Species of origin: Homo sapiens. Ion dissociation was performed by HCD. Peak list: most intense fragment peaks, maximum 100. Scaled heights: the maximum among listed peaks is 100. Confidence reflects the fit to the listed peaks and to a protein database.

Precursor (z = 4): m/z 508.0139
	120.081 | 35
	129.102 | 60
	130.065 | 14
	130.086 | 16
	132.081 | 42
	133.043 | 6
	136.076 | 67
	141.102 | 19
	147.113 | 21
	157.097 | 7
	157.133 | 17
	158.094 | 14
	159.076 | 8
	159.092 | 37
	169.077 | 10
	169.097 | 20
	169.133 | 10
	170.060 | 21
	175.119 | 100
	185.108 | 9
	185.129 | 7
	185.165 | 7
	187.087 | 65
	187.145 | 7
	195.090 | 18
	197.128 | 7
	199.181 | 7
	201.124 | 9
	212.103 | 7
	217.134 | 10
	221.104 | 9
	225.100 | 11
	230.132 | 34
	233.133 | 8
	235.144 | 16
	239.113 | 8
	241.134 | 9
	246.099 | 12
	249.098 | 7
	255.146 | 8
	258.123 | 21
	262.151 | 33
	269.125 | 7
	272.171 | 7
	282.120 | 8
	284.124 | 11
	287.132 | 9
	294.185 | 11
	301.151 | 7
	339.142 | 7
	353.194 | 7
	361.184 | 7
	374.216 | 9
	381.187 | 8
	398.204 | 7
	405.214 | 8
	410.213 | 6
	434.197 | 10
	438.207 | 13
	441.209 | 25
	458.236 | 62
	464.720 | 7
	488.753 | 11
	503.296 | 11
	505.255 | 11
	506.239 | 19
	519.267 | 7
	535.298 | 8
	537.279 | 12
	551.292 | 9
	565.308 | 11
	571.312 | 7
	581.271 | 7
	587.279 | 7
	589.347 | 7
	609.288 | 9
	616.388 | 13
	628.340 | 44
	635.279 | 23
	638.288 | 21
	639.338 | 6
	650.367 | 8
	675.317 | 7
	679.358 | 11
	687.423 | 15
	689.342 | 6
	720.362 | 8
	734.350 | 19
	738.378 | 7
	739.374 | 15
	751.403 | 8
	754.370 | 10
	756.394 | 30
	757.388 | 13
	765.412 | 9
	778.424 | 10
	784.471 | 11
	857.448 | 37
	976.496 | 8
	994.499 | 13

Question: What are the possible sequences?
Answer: AWVGSHGVLQHTQGLPADR
Confidence in the match: 99%

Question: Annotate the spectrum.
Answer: 158.094 [y1-17] | 159.092 [Imm-W] | 175.119 [y1] | 258.123 [b2] | 282.120 [internal GSH] | 284.124 [internal PAD] | 339.142 [internal GSHG] | 361.184 [y3] | 381.187 [internal VGSH] | 441.209 [y4-17] | 458.236 [y4] | 488.753 [y9-18^2] | 628.340 [y6] | 739.374 [y7-17] | 756.394 [y7] | 857.448 [y8] | 976.496 [y9-18] | 994.499 [y9]

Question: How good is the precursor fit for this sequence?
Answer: The mass error is -1.2 ppm, as the calculated m/z is 508.0145.

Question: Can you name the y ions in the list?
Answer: y1, y3, y4, y6, y7, y8 and y9.

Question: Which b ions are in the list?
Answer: b2.

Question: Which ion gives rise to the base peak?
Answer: Peak m/z 175.119 -> y1: the last residue (R), charge 1+.